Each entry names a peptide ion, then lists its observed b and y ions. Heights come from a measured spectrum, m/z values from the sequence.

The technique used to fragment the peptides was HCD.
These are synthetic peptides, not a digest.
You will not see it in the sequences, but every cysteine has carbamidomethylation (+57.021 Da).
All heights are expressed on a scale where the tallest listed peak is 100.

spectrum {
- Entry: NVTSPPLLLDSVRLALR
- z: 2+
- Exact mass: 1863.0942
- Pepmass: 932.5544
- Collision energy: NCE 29
        m/z rel_int [%]  annotation
    175.119          35         y1+
    214.119          24         b2+
    315.166           7         b3+
    731.959         100       y13++
    775.475          26       y14++
    814.526          66         y7+
    822.472           8         b8+
    825.999          26       y15++
    935.556           6         b9+
   1050.583          13        b10+
   1365.858           8        y12+
   1462.910          20        y13+
   1650.990           5        y15+
   1689.990          12        b16+
}

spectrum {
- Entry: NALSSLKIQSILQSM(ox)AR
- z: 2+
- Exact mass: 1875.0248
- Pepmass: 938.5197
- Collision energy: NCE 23
        m/z rel_int [%]  annotation
    175.119          19         y1+
    186.087          20         b2+
    299.171          24         b3+
    386.203          14         b4+
    480.223          28         y4+
    586.320          23         b6+
    608.282          31         y5+
    645.864          18       y11++
    702.406          11       y12++
    714.414          19         b7+
    721.366          26         y6+
    745.922          11       y13++
    789.438          36       y14++
    827.499          65         b8+
    834.450          15         y7+
    845.980          34       y15++
    921.482          68         y8+
    955.557          48         b9+
   1042.589          14        b10+
   1049.541          85         y9+
   1155.673          23        b11+
   1162.625         100        y10+
   1268.757          21        b12+
   1290.720          79        y11+
   1396.816          12        b13+
   1403.804          12        y12+
   1490.836          16        y13+
   1577.868          20        y14+
   1701.920          11        b16+
}

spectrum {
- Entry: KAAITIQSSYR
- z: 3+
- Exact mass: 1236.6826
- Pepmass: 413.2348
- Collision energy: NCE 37
        m/z rel_int [%]  annotation
    175.119          43         y1+
    200.139           3         b2+
    213.111           2        y3++
    271.176          16         b3+
    338.182          19         y2+
    384.261          24         b4+
    425.214          29         y3+
    485.308          41         b5+
    512.246         100         y4+
    598.392           9         b6+
    640.305          61         y5+
    753.389           4         y6+
}

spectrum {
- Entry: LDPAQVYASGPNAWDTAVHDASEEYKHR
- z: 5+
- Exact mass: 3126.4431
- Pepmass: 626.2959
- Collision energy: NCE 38
        m/z rel_int [%]  annotation
    175.119          66         y1+
    229.118          34         b2+
    312.178          43         y2+
    424.530           9      y10+++
    440.273          30         y3+
    510.249          11        y8++
    525.267          32         b5+
    567.762           7        y9++
    603.336          46         y4+
    624.335          44         b6+
    636.292         100       y10++
    685.826          32       y11++
    732.379          20         y5+
    771.868          36       y13++
    829.382          60       y14++
    861.421           9         y6+
    922.422          41       y15++
    948.453          40         y7+
    957.940          19       y16++
   1019.490          77         y8+
   1134.517          82         y9+
   1135.515          30       y20++
   1271.576          83        y10+
   1370.645          10        y11+
}

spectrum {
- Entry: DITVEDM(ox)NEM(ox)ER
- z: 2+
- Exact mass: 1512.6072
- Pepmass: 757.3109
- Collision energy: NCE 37
        m/z rel_int [%]  annotation
    175.119          30         y1+
    229.118         100         b2+
    304.162          12         y2+
    330.166          60         b3+
    429.234           2         b4+
    451.197          16         y3+
    580.240          11         y4+
    694.282          21         y5+
    841.318          11         y6+
    956.345          19         y7+
   1085.387          31         y8+
   1184.456           7         y9+
   1285.504           4        y10+
}

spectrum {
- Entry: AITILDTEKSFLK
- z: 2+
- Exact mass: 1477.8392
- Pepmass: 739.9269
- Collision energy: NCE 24
        m/z rel_int [%]  annotation
    147.113          15         y1+
    185.128          15         b2+
    260.197           9         y2+
    286.176          31         b3+
    399.260          19         b4+
    494.297          13         y4+
    512.344           9         b5+
    540.800          12        y9++
    597.342          21       y10++
    610.332          12       b11++
    647.866         100       y11++
    704.408           6       y12++
    852.483          22         y7+
    967.509          58         y8+
   1080.594          54         y9+
   1193.678          17        y10+
   1219.657           8        b11+
   1294.725          23        y11+
   1332.741           6        b12+
}

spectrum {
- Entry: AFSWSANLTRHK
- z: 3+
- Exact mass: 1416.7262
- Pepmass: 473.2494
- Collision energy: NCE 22
        m/z rel_int [%]  annotation
    147.113           1         y1+
    219.113          22         b2+
    271.164           1        y4++
    284.172           1         y2+
    306.145           3         b3+
    327.706           1        y5++
    384.727           1        y6++
    420.246           2        y7++
    440.273           1         y3+
    463.762          14        y8++
    492.224           1         b4+
    541.320           1         y4+
    556.802          15        y9++
    567.788           1       b10++
    600.318         100       y10++
    636.318           1       b11++
    654.405           1         y5+
    673.852           6       y11++
    768.448           1         y6+
    839.485           1         y7+
    926.517           1         y8+
}

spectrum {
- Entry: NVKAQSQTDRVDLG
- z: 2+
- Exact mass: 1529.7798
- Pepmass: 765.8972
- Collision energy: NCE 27
        m/z rel_int [%]  annotation
    214.119          26         b2+
    342.214          12         b3+
    413.251          30         b4+
    541.309          18         b5+
    559.320          17         y5+
    564.791          10       b10++
    614.326          12       b11++
    659.341          97       y12++
    671.839          67       b12++
    674.347           7         y6+
    708.876          16       y13++
    728.381          21       b13++
    775.394          13         y7+
    990.485          42         y9+
   1118.544          35        y10+
   1189.581         100        y11+
   1317.676          30        y12+
}

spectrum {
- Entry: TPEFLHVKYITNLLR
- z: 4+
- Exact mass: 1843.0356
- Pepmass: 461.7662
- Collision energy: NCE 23
        m/z rel_int [%]  annotation
    175.119           5         y1+
    199.108           6         b2+
    201.147           3        y3++
    258.169           4        y4++
    288.203          33         y2+
    308.692           4        y5++
    363.184           4        b6++
    401.287          30         y3+
    410.229           2      b10+++
    419.587           2      y10+++
    443.912           7      b11+++
    481.926           5      b12+++
    506.305           2      y12+++
    510.814           2        y8++
    515.330          30         y4+
    549.319          21      y13+++
    558.298           1        b9++
    560.348           7        y9++
    581.670         100      y14+++
    588.303           1         b5+
    614.840           6       b10++
    616.378           9         y5+
    628.877           5       y10++
    665.364           6       b11++
    722.385           6       b12++
    758.954           2       y12++
    823.475           2       y13++
    892.525           4         y7+
}

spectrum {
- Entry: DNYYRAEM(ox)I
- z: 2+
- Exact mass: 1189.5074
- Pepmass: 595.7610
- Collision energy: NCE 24
        m/z rel_int [%]  annotation
    132.102          16         y1+
    230.077         100         b2+
    279.137          45         y2+
    393.140          28         b3+
    408.180           5         y3+
    456.696          10        b7++
    479.217           5         y4+
    481.226          15        y7++
    530.214          35        b8++
    538.247           2        y8++
    556.204           2         b4+
    635.318          34         y5+
    712.305          14         b5+
    783.342          12         b6+
    798.381          85         y6+
    912.385          47         b7+
    961.445          68         y7+
   1059.420          28         b8+
}

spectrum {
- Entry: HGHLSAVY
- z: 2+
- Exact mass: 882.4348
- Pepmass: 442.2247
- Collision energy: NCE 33
        m/z rel_int [%]  annotation
    182.081          77         y1+
    195.088          15         b2+
    223.119          13        b4++
    266.635         100        b5++
    281.150          17         y2+
    302.154          81        b6++
    332.147          42         b3+
    351.688           4        b7++
    352.187           2         y3+
    445.231          23         b4+
    532.263          18         b5+
    603.300          82         b6+
    702.368          14         b7+
}

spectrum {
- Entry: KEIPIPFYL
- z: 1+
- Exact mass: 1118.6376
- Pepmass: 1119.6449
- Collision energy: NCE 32
        m/z rel_int [%]  annotation
    258.145           9         b2+
    295.165          22         y2+
    371.229          40         b3+
    442.234           5         y3+
    468.282          48         b4+
    539.286         100         y4+
    581.366          86         b5+
    652.370           5         y5+
    678.419           2         b6+
    749.423          27         y6+
    825.487           7         b7+
    862.507           6         y7+
    988.550          12         b8+
}